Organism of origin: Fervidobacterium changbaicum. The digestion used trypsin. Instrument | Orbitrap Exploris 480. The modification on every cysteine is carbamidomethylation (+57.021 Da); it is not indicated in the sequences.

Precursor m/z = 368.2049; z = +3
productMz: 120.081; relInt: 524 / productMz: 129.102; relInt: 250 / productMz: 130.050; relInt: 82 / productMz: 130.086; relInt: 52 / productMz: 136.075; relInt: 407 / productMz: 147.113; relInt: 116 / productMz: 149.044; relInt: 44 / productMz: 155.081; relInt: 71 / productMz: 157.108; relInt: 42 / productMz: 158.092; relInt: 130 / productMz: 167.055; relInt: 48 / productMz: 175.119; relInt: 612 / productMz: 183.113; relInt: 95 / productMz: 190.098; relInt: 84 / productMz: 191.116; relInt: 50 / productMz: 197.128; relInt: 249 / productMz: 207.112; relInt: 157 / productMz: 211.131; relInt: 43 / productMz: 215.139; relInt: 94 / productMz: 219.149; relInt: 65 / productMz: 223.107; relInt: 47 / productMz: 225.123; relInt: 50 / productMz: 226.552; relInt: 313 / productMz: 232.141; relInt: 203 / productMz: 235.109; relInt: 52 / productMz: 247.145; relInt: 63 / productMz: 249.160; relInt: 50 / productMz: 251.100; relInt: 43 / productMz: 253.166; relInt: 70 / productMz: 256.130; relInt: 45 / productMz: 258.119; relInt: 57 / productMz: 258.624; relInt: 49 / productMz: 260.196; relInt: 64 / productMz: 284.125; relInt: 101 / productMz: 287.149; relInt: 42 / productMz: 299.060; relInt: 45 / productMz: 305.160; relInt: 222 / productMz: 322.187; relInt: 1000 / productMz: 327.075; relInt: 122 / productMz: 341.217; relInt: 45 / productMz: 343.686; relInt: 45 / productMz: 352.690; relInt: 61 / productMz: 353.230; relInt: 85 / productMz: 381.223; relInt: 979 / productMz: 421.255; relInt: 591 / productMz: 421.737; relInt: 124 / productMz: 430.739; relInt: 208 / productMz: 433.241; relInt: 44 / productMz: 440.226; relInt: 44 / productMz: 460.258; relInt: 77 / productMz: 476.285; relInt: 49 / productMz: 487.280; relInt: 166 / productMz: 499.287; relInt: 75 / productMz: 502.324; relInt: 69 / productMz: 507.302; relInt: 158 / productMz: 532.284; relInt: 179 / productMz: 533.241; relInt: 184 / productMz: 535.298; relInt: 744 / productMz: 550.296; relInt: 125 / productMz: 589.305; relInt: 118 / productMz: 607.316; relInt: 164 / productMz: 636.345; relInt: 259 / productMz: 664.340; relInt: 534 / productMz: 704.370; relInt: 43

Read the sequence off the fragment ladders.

Precursor neutral mass is 1101.593 Da (m/z 368.2049, charge state 3+).

y series, C-terminal residue first, counted from water plus a proton (19.018):
y1 175.119: +156.101 = R
y2 322.187: +147.068 = F
y3 421.255: +99.068 = V
y4 550.296: +129.041 = E
y5 607.316: +57.020 = G
y6 704.370: +97.054 = P
What is left from the last y ion to MH+: 398.23 = a gap, not read here

That gives [398.23 Da]PGEVFR; these steps do not settle the rest.

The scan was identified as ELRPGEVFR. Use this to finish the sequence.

ELR accounts for the 398.23 gap (calc. 398.228).
Its calculated mass is 1101.593 Da, and the precursor gives 1101.593.

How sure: confident
Ions assigned: y2 at 322.187; b3-H2O at 381.223; b5-H2O at 535.298; y1 at 175.119; y3 at 421.255; b6-H2O at 664.340; immonium F at 120.081; y2-NH3 at 305.160; y7 2+ at 430.739; y4-H2O at 532.284; y8 2+ at 487.280; y5 at 607.316; y1-NH3 at 158.092; y4 at 550.296; y7-H2O 2+ at 421.737; y5-H2O at 589.305; internal PGE at 284.125; a2 at 215.139; internal PG at 155.081; internal VF-CO at 219.149; internal VF at 247.145; y6 2+ at 352.690; b2-H2O at 225.123; b3-H2O 2+ at 191.116; y6-H2O 2+ at 343.686; internal RPGE at 440.226; y3 2+ at 211.131; y6 at 704.370; y1-H2O at 157.108